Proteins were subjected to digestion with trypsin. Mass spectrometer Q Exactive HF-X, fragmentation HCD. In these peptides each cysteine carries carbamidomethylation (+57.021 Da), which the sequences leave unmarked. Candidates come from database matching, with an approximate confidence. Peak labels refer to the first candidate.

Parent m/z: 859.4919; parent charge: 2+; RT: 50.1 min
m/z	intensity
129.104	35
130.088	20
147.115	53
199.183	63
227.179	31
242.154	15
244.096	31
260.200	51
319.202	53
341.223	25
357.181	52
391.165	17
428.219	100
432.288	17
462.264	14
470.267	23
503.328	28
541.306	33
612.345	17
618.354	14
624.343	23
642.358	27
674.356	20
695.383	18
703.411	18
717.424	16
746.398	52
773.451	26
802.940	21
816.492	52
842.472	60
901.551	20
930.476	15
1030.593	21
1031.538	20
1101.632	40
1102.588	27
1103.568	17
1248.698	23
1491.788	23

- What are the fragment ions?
  147.115 y1 +K, 260.200 y2 +I, 773.451 y7, 901.551 y8 +K, 1030.593 y9 +E, 1101.632 y10 +A, 1248.698 y11 +F, 1491.788 y13 +NE, 746.398 y13++, 802.940 y14++ +I, 227.179 b2 +II, 341.223 b3 +N, 470.267 b4 +E, 129.104 y1-H2O, 130.088 y1-NH3, 199.183 a2, 357.181 int. INE, 391.165 int. NEF

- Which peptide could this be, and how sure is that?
  IINEFAEKAEALEIK
How sure: strong

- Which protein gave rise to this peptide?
  Large ribosomal subunit protein uL10 (rplJ, A0A2R7ZTL2, Carnobacterium divergens), residues 96 to 110.

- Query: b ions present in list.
  b2, b3 and b4.